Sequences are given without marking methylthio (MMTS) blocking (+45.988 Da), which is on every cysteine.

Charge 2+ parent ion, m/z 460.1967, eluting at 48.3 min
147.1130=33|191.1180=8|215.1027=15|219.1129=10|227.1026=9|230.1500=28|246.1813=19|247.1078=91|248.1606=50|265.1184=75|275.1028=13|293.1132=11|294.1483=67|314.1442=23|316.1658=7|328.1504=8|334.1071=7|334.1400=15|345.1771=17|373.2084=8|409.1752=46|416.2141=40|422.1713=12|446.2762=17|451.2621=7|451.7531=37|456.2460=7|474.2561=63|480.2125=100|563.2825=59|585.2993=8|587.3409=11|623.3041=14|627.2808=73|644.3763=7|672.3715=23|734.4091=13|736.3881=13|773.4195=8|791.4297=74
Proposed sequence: EYFADM[+15.9949]K
Confidence: 0.99
Elemental formula: C41H58N8O14S
Theoretical neutral mass: 918.3793 Da
Precursor mass error: -0.5 ppm
Backbone bonds with an ion: 5 of 6
Species: Mus musculus
Observed mass: 918.379 Da
Residues the ladder does not order: E1-Y2
Fragment ions: 147.1130: y1, 230.1500: y2-CH4SO, 265.1184: a2, 275.1028: b2-H2O, 293.1132: b2, 294.1483: y2, 314.1442: y5++, 334.1071: internal ADM[+15.9949], 334.1400: internal FAD, 345.1771: y3-CH4SO, 409.1752: y3, 416.2141: y4-CH4SO, 422.1713: b3-H2O, 480.2125: y4, 563.2825: y5-CH4SO, 627.2808: y5
Probable co-eluting peptide: KGFLPETK [z=2] - 248.1606: y2, 446.2762: b4, 474.2561: y4, 587.3409: y5, 672.3715: b6, 734.4091: y6, 773.4195: b7, 791.4297: y7

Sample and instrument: In terms of species, the sample is from Mus musculus. Anti-FLAG M2 co-immunoprecipitation from nuclear extracts of Tbl1x-3xFlag trophoblast stem cells; on-bead trypsin/LysC digestion; nano RSLC coupled to Orbitrap Fusion Lumos or Q Exactive HF. Sample details: strain: TSGFP trophoblast stem cell line; material: trophoblast stem cells; genotype: Tbl1x-3xFlag overexpression; treatment: PD0325901; dose: 3 µM; extract: anti-FLAG co-immunoprecipitation of nuclear extract, on-bead digest; method: Orbitrap Fusion Lumos. Protease for the digest: trypsin. Fragmentation type: HCD.